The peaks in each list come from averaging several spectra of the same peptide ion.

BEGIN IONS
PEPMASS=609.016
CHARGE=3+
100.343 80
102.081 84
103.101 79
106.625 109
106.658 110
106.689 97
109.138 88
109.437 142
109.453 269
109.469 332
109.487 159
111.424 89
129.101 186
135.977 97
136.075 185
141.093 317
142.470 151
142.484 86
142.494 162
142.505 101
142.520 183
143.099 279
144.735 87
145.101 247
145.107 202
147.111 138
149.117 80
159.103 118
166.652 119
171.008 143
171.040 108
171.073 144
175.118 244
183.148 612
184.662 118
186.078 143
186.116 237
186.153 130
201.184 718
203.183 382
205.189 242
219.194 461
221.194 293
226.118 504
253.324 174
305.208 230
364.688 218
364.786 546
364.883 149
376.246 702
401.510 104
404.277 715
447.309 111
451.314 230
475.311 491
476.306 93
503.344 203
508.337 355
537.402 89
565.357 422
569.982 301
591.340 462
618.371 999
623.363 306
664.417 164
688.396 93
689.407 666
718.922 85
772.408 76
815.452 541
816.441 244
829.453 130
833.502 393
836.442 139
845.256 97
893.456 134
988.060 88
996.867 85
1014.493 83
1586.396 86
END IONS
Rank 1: [iTRAQ8plex]-VVDAM[Oxidation]GVPIDGK[iTRAQ8plex]
Confidence: confident, 99%
Could also be: -
Mods: an iTRAQ 8-plex tag on the N-terminus, oxidation on M5 and an iTRAQ 8-plex tag on K12
Molecular formula: C66[13C]14H137N19[15N]2O24S
Explained intensity: 23%
Cleavages seen: 10 of 11
Protein match: ATP synthase subunit alpha, mitochondrial (ATPA, P92549)
Organism: Arabidopsis thaliana
Stretches of unproven order: P8-I9
Ions assigned: cleaved tag at 305.208, b1 at 404.277, y1 at 451.314, b2 at 503.344, y2 at 508.337, b3 at 618.371, y3 at 623.363, b4 at 689.407, y5 at 833.502, b5 at 836.442, b6 at 893.456

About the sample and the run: Material from Arabidopsis thaliana was analysed. Ion dissociation was performed by HCD.